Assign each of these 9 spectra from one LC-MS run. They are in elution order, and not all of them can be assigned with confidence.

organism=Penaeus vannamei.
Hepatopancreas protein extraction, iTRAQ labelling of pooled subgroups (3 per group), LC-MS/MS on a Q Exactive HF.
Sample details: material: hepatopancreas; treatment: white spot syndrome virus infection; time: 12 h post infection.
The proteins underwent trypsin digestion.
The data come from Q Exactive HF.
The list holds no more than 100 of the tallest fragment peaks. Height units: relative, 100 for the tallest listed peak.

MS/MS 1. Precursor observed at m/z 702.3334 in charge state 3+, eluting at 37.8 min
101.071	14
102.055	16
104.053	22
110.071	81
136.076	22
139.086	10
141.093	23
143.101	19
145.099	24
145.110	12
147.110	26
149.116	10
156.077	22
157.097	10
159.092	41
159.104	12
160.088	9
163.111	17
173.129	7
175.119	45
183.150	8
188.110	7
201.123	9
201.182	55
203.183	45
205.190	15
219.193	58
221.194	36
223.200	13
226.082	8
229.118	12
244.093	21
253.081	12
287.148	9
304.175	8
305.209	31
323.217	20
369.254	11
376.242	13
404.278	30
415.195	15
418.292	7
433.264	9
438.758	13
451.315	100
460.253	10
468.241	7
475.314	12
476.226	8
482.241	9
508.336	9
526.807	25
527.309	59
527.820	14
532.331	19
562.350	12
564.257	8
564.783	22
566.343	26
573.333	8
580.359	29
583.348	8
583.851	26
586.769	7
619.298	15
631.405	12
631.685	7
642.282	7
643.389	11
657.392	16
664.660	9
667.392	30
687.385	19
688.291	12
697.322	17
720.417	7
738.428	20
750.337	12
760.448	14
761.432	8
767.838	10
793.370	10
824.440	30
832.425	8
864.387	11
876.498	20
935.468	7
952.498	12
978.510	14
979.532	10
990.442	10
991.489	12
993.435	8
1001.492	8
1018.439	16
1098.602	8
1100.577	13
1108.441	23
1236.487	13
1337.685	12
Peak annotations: Imm-Q at 101.071; Imm-E at 102.055; Imm-M at 104.053; Imm-W at 159.092; b2-NH3 at 287.148; b2 at 304.175; y1 at 451.315; y2 at 566.343; b4 at 619.298; y3 at 667.392; y4-H2O at 720.417; y4 at 738.428; b5 at 750.337; b6 at 864.387; y6-H2O at 979.532; b7 at 993.435; b8 at 1108.441; b9 at 1236.487
Leading candidate: FRWEMNEDQMATDK[iTRAQ8plex]
Match confidence: confident, 99%
Precursor error: +5.8 ppm
Bond coverage: 11 of 13
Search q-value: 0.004
Protein's organism: Penaeus vannamei

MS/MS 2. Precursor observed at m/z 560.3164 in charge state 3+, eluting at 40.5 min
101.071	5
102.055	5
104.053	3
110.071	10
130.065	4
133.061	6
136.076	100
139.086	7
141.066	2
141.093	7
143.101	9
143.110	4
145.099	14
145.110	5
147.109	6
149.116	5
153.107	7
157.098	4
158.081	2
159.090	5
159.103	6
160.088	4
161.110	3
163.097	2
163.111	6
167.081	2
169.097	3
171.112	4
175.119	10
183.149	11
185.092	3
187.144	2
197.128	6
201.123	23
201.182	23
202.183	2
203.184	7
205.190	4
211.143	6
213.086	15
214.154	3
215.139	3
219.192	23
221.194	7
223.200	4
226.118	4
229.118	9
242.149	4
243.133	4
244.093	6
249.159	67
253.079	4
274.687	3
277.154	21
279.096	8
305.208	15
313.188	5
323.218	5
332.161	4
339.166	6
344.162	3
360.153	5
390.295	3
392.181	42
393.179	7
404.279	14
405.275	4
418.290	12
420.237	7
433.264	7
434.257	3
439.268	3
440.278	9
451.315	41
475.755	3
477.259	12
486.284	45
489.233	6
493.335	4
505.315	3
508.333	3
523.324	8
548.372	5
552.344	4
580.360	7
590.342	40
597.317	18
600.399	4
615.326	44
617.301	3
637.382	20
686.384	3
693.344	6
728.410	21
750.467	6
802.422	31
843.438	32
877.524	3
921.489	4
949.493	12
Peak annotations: a1 at 101.071; Imm-E at 102.055; Imm-Y at 136.076; a2 at 214.154; b2 at 242.149; b3 at 313.188; y1 at 451.315; b5-H2O at 505.315; b5 at 523.324; y2 at 580.360; y3 at 637.382; b6 at 686.384; y4 at 750.467
Leading candidate: QLAPIYDQLGEK[iTRAQ8plex]
Match confidence: fairly confident, 85%
Also possible: anything else, doubtful, 15%
Precursor error: +1.7 ppm
Bond coverage: 8 of 11
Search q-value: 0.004

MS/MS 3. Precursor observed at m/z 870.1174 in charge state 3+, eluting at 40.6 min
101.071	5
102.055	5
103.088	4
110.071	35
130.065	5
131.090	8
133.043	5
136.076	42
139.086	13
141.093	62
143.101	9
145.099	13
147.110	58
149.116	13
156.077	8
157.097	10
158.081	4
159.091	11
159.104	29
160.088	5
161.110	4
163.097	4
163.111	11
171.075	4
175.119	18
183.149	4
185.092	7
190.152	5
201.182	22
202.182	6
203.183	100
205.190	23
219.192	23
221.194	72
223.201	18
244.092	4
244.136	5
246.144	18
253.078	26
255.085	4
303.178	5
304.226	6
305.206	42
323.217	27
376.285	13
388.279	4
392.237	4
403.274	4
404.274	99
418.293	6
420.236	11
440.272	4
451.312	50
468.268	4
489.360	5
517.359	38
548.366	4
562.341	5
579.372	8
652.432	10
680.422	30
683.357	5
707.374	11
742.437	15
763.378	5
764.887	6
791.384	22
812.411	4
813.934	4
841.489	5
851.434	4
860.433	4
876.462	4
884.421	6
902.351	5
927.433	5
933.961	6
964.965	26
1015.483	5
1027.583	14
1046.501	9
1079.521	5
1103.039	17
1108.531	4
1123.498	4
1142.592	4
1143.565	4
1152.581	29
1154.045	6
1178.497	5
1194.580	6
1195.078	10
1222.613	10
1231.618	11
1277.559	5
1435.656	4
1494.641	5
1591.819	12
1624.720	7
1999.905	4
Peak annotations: Imm-Q at 101.071; Imm-E at 102.055; Imm-Y at 136.076; Imm-W at 159.091; a1 at 376.285; b1 at 404.274; y1 at 451.312; a2 at 489.360; b2 at 517.359; y2-NH3 at 562.341; y2 at 579.372; a3 at 652.432; b3 at 680.422; y8²⁺ at 707.374; y3 at 742.437; y9²⁺ at 764.887; b11²⁺ at 791.384; y4 at 841.489; b12²⁺ at 884.421; b13²⁺ at 933.961; y13²⁺ at 964.965; b14²⁺ at 1015.483; y5 at 1027.583; y14²⁺ at 1046.501; b15²⁺ at 1079.521; y15²⁺ at 1103.039; y6 at 1142.592
Leading candidate: [iTRAQ8plex]-VLYPSSEDRDDWVYQK[iTRAQ8plex]
Match confidence: confident, 99%
Precursor error: -4.9 ppm
Bond coverage: 11 of 15
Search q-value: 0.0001
Protein's organism: Penaeus vannamei

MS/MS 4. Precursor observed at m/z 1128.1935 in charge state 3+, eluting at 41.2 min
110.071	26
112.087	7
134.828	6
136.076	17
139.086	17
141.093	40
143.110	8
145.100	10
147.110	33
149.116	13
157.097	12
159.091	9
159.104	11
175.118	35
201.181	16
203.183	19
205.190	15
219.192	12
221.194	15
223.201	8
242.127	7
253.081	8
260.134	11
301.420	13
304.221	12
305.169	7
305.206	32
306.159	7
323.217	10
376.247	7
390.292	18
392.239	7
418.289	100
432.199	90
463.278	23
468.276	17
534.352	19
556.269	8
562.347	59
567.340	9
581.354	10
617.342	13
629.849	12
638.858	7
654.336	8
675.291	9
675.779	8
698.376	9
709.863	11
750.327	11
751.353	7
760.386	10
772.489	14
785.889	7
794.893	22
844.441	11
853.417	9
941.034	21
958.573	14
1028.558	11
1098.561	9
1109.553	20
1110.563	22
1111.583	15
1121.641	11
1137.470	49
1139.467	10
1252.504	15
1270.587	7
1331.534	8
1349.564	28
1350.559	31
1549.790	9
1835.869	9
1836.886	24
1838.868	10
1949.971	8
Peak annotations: Imm-H at 110.071; Imm-R-NH3 at 112.087; Imm-Y at 136.076; Imm-W at 159.091; y1 at 175.118; y2 at 306.159; b2 at 463.278; a3 at 534.352; b3 at 562.347; b8²⁺ at 629.849; y13²⁺ at 675.291; b9²⁺ at 709.863; y6 at 750.327; b10²⁺ at 760.386; b5 at 772.489; b11-H2O²⁺ at 794.893; b12-H2O²⁺ at 844.441; b6 at 958.573; b7 at 1121.641; y11 at 1137.470; y12 at 1252.504; y13-H2O at 1331.534; y13 at 1349.564; y13 M+1 at 1350.559
Leading candidate: [iTRAQ8plex]-TGVPLWYHC[Carbamidomethyl]TSVAQQPN[Deamidated]GGGSENC[Carbamidomethyl]AVMR picked at isotope +1
Match confidence: leaning, 80%
Also possible: anything else, doubtful, 20%

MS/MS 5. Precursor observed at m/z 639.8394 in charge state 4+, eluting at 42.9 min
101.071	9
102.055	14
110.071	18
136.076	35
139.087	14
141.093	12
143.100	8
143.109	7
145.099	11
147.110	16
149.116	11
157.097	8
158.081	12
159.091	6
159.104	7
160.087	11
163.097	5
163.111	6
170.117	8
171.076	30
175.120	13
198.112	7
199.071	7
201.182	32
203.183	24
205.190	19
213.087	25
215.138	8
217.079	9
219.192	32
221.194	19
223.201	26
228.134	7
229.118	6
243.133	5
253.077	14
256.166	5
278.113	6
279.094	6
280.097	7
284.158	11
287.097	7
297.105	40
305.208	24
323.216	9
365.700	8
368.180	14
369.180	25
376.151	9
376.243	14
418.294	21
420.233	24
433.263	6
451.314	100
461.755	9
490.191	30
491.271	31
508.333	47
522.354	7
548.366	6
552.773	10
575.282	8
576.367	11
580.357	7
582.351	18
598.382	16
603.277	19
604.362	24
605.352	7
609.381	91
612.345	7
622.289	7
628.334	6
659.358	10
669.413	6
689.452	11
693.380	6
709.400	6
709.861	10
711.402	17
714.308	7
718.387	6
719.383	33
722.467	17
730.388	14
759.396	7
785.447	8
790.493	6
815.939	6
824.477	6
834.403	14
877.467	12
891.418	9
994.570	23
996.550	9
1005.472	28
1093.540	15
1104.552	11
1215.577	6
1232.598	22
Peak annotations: Imm-Q at 101.071; Imm-Y at 136.076; internal N[Deamidated]GN at 287.097; cleaved tag at 305.208; b1 at 420.233; y1 at 451.314; internal PDYN at 490.191; b2 at 491.271; y2 at 508.333; a3 at 576.367; internal PDYNL at 603.277; b3 at 604.362; y3 at 609.381; y10-NH3²⁺ at 718.387; b4 at 719.383; y4 at 722.467; b5 at 834.403; b6 at 891.418; b7 at 1005.472; b8 at 1104.552; b9-NH3 at 1215.577; b9 at 1232.598
Leading candidate: [iTRAQ8plex]-DALDN[Deamidated]GNVQPDYNLITGK[iTRAQ8plex]
Match confidence: confident, 98%
Precursor error: -1.7 ppm
Bond coverage: 13 of 17
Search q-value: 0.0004
Protein's organism: Penaeus vannamei

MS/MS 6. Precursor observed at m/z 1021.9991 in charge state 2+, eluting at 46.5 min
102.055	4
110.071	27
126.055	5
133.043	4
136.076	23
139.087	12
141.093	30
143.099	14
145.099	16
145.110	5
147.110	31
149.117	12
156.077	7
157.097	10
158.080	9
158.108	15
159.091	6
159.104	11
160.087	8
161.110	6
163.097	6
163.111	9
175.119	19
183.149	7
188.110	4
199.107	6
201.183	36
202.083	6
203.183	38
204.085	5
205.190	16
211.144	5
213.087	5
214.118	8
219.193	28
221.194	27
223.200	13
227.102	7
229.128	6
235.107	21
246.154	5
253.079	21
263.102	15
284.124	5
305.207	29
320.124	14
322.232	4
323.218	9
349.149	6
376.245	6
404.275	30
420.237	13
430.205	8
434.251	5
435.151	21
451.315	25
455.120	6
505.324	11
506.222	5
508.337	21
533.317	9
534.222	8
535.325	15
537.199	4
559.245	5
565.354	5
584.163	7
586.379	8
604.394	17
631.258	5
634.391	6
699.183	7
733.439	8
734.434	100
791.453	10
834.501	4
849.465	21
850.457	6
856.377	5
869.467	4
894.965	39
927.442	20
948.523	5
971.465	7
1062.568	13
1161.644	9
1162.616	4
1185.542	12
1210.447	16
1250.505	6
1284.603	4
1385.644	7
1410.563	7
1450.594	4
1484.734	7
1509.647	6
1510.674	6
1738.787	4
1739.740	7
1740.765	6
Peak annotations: Imm-E at 102.055; a2 at 235.107; b2 at 263.102; internal PEG at 284.124; b3 at 320.124; internal NSF at 349.149; b4 at 435.151; y1 at 451.315; a5 at 506.222; y2 at 508.337; b5 at 534.222; y4 at 734.434; y5 at 849.465; y6 at 948.523; y7 at 1062.568; y8 at 1161.644
Leading candidate: DFGDVNSFVNVDPEGK[iTRAQ8plex]
Match confidence: confident, 99%
Precursor error: -3.1 ppm
Bond coverage: 11 of 15
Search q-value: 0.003

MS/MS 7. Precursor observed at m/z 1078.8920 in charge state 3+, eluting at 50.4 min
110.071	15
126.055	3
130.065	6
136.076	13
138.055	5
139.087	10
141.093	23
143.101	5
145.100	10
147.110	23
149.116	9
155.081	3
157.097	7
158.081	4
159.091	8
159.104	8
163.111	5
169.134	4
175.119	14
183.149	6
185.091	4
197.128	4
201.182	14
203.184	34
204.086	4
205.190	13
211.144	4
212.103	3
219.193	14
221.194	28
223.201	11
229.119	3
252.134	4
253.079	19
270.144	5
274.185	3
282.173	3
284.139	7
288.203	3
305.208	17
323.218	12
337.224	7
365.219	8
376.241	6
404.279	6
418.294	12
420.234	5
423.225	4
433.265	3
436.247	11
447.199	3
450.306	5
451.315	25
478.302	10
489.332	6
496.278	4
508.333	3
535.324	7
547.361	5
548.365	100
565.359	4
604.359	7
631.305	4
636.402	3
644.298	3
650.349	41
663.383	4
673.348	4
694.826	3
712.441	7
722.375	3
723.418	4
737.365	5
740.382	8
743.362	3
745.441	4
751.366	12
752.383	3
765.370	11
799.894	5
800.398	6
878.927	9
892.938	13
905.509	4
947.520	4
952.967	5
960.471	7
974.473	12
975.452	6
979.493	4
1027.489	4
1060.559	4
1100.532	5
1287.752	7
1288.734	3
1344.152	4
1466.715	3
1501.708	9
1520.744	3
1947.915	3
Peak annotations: Imm-H at 110.071; Imm-Y at 136.076; Imm-W at 159.091; internal PAT-H2O at 252.134; internal PAT at 270.144; b1 at 436.247; internal PWY at 447.199; y1 at 451.315; b2 at 535.324; y2 at 548.365; b8²⁺ at 644.298; b3 at 650.349; y3 at 663.383; b9²⁺ at 694.826; b10²⁺ at 751.366; b4 at 765.370; b11²⁺ at 799.894; b11²⁺ M+1 at 800.398; b12²⁺ at 892.938; y5 at 905.509; b13²⁺ at 974.473; b16-NH3²⁺ at 1100.532; y9 at 1287.752; b20²⁺ at 1344.152; b10 at 1501.708; b13 at 1947.915
Leading candidate: [iTRAQ8plex]-MVDDHNRDTLPWYPATILEDPK[iTRAQ8plex]
Match confidence: confident, 99%
Precursor error: -3.1 ppm
Bond coverage: 14 of 21
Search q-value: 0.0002
Protein's organism: Penaeus vannamei

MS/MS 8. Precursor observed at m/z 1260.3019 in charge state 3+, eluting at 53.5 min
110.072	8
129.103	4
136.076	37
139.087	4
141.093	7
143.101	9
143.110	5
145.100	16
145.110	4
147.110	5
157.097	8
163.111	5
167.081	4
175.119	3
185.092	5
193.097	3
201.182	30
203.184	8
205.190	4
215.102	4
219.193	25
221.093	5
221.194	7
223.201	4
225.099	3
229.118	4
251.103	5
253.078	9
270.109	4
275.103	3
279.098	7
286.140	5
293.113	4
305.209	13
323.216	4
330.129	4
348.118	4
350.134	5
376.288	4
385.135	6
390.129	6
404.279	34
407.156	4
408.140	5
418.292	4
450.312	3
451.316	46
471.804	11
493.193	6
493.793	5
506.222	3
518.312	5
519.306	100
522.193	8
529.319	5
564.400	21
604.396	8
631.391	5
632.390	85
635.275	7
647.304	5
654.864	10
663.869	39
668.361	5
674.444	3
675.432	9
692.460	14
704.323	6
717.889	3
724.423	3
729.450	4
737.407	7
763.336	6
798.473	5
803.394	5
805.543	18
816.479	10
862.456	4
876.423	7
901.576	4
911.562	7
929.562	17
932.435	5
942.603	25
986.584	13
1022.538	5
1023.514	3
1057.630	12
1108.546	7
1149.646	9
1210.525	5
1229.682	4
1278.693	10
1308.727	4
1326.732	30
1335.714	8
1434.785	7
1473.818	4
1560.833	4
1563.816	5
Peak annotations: Imm-H at 110.072; internal GV-CO at 129.103; Imm-Y at 136.076; internal GV at 157.097; internal PS-H2O at 167.081; internal PS at 185.092; internal GY-CO at 193.097; internal DV at 215.102; internal GY at 221.093; internal DI at 229.118; internal YS at 251.103; internal PGD at 270.109; internal YE-H2O at 275.103; internal YD at 279.098; internal EGV at 286.140; internal YE at 293.113; internal DVD at 330.129; internal GYE at 350.134; a1 at 376.288; internal PGDN[Deamidated] at 385.135; internal EYD-H2O at 390.129; b1 at 404.279; internal GYEG at 407.156; internal EYD at 408.140; y1 at 451.316; y5²⁺ at 471.804; internal YDVD at 493.193; b2 at 519.306; internal PGDN[Deamidated]H at 522.193; y6²⁺ at 529.319; y2 at 564.400; a3 at 604.396; b3 at 632.390; internal PGDN[Deamidated]HL at 635.275; internal PSIGYE at 647.304; y9-H2O²⁺ at 654.864; y9²⁺ at 663.869; y3-NH3 at 675.432; y3 at 692.460; b4 at 729.450; y10²⁺ at 737.407; b5-H2O at 798.473; y4 at 805.543; b5 at 816.479; y12²⁺ at 862.456; b6-H2O at 911.562; b6 at 929.562; y5 at 942.603; b7 at 986.584; y6 at 1057.630; y16²⁺ at 1108.546; b8 at 1149.646; y8 at 1229.682; b9 at 1278.693; y9-H2O at 1308.727; y9 at 1326.732; b10 at 1335.714; b11 at 1434.785; y10 at 1473.818; y11 at 1560.833; b12 at 1563.816
Leading candidate: [iTRAQ8plex]-VDIPSIGYEGVEYDVDYSFPGDN[Deamidated]HLQIK[iTRAQ8plex]
Match confidence: confident, 99%
Precursor error: -1.0 ppm
Bond coverage: 23 of 27
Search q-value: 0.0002

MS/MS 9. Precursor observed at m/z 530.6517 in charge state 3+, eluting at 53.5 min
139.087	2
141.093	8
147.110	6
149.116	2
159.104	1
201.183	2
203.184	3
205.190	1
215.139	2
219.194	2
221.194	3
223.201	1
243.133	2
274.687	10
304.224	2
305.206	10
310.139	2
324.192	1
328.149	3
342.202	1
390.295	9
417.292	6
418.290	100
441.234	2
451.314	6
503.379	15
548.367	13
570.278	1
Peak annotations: a2 at 215.139; b2 at 243.133; y2²⁺ at 274.687; b3-H2O at 324.192; b3 at 342.202; y1 at 451.314; y2 at 548.367
Leading candidate: EIVFPTELIPK[iTRAQ8plex]
Match confidence: tentative, 55%
Also possible: anything else, tentative, 45%